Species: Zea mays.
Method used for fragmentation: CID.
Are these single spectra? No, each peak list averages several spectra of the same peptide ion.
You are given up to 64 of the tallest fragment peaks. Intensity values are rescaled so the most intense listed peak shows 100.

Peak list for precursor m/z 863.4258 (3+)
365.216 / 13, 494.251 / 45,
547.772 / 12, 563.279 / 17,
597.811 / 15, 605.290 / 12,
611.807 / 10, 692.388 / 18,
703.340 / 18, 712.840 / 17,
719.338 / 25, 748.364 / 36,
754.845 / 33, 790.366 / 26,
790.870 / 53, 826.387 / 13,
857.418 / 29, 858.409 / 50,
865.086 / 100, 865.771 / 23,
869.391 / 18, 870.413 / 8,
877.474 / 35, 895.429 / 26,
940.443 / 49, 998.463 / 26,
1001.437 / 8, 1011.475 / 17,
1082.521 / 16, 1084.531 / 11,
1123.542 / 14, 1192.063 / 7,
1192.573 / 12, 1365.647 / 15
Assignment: LHGGTPANFLDVGGSASEGQ[Deamidated]VVEAFK, probability 50%; alternatively LHGGTPAN[Deamidated]FLDVGGSASEGQVVEAFK, probability 40%
Too few site-determining ions to place the modification firmly.
Fragment ions for the leading candidate: 365.216 y3, 494.251 y4, 547.772 y10^2, 563.279 b6, 611.807 b12^2, 692.388 y6, 703.340 b15-H2O^2, 748.364 b8, 790.870 y16^2, 857.418 p-H2O^3, 895.429 b9, 998.463 b21^2, 1123.542 b11